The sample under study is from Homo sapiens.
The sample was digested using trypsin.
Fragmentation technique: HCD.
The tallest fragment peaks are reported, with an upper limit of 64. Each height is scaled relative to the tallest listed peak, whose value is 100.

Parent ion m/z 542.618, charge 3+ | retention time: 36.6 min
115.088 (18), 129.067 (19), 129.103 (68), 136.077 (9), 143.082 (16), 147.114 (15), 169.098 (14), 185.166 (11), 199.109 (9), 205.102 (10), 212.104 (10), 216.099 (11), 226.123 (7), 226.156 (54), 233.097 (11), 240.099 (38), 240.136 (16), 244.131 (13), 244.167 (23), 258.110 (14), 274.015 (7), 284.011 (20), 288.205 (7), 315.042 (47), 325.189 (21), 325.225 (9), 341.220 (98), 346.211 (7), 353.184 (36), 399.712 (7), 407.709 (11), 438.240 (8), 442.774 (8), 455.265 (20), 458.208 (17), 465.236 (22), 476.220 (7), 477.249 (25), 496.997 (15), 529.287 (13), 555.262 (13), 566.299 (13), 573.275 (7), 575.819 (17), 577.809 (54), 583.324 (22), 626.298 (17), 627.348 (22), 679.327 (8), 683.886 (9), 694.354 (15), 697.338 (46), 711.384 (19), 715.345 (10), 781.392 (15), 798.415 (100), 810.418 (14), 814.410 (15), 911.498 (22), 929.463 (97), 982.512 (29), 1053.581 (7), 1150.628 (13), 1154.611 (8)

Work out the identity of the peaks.
147.114 y(1) +K, 244.167 y(2) +P, 341.220 y(3) +P, 455.265 y(4) +N, 583.324 y(5) +Q, 711.384 y(6) +Q, 798.415 y(7) +S, 399.712 y(7)^2, 911.498 y(8) +I, 1053.581 y(10) +AA, 1150.628 y(11) +P, 575.819 y(11)^2, 143.082 b(2) +AA, 244.131 b(3) +T, 476.220 b(5) +MT, 573.275 b(6) +P, 715.345 b(8) +AA, 129.103 y(1)-18, 226.156 y(2)-18, 438.240 y(4)-17, 566.299 y(5)-17, 694.354 y(6)-17, 781.392 y(7)-17, 226.123 b(3)-18, 458.208 b(5)-18, 555.262 b(6)-18, 626.298 b(7)-18, 697.338 b(8)-18, 810.418 b(9)-18, 115.088 a(2), 169.098 int(PA), 199.109 int(TP), 205.102 int(TM-28), 212.104 int(NP), 216.099 int(SQ), 233.097 int(TM), 240.136 int(PAA)

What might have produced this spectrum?
AATMTPAAISQQNPPK
Certainty: very high, 99%
Other possibilities: none found

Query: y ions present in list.
y1, y2, y3, y4, y5, y6, y7, y8, y10 and y11.

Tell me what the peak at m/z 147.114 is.
m/z 147.114 is due to y(1), that is, the last residue (K), charge 1+.

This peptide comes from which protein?
F-box-like/WD repeat-containing protein TBL1Y (TBL1Y, Q9BQ87), residues 121 to 136.

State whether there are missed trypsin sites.
Missed cleavages: none.